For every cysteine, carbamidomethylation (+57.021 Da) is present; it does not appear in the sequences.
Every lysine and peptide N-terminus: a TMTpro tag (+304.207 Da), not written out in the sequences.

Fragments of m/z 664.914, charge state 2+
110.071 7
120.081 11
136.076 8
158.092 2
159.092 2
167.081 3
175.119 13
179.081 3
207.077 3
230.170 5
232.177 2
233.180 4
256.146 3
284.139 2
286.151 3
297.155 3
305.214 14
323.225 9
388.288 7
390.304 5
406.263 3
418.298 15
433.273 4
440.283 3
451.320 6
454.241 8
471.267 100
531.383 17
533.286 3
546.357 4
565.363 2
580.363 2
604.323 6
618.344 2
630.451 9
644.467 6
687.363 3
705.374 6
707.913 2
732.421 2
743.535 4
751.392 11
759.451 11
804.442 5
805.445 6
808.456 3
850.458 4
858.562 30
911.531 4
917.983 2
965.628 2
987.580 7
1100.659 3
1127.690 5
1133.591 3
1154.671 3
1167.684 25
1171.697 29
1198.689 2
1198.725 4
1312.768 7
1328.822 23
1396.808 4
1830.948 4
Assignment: LLVLDPAQR [confident, 99%]
Molecular formula: C54[13C]7H106N14[15N]2O16 | Bond coverage: 6 of 8 | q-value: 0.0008 | Source protein: Cyclin-dependent kinase 9 (Cdk9, Q641Z4) | Taxon: Rattus norvegicus | Precursor neutral mass: 1327.813 Da
Fragment assignments: 175.119: y1 | 471.267: y4 | 911.531: y8 | 418.298: b1 | 531.383: b2 | 630.451: b3 | 743.535: b4 | 858.562: b5 | 158.092: y1-NH3 | 286.151: y2-NH3 | 454.241: y4-NH3 | 390.304: a1 | 1328.822: precursor | 297.155: internal PAQ | 305.214: tag ion

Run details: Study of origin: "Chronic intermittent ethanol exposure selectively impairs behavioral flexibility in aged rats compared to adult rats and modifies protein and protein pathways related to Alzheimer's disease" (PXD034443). Species of origin: Rattus norvegicus. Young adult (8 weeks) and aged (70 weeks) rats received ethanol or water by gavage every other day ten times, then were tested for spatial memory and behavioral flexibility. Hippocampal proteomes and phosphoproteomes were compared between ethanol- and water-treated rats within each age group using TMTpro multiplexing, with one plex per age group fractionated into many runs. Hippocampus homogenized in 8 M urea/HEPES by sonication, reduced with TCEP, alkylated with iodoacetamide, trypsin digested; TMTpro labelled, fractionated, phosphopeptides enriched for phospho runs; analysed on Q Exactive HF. Digest: trypsin. Data acquired on Q Exactive HF.